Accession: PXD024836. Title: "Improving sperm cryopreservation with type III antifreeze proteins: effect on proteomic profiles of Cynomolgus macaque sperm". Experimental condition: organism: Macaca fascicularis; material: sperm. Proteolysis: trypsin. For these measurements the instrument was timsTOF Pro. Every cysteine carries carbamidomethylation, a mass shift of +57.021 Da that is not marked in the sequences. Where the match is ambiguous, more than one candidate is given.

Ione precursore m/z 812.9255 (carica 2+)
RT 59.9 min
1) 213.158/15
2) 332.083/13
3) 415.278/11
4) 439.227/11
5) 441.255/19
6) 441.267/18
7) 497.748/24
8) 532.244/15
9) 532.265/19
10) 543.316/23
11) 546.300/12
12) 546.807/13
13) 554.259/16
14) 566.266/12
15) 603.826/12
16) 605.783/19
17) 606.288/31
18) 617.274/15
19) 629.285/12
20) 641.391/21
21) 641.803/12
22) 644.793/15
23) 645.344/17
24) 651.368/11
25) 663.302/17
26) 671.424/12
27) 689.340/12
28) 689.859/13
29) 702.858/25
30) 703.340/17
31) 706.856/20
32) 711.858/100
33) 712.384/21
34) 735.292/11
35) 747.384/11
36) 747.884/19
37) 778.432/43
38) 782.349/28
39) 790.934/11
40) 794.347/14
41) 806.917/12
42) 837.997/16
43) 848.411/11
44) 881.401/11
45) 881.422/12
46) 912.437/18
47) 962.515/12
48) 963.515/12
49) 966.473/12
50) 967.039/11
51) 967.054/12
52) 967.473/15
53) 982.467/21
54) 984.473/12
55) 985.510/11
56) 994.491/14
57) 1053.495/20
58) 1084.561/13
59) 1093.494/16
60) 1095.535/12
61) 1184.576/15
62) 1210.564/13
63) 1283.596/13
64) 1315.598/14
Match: VLVETVHPSMLTDAL [near certain, 99%]
Formula: C72H121N17O23S
Intensity explained: 34%
Bond coverage: 8 of 14
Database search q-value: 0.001
Neutral mass: 1623.836 Da
Fragment matches:
711.858 → b13 2+
778.432 → b7
702.858 → b13-H2O 2+
641.391 → b6
706.856 → y13 2+
747.884 → b14 2+ isotope
441.267 → b4
645.344 → b12-H2O 2+
213.158 → b2
1184.576 → y11
603.826 → b11 2+
962.515 → b9
963.515 → b9 isotope
984.473 → y9
966.473 → y9-H2O
747.384 → b14 2+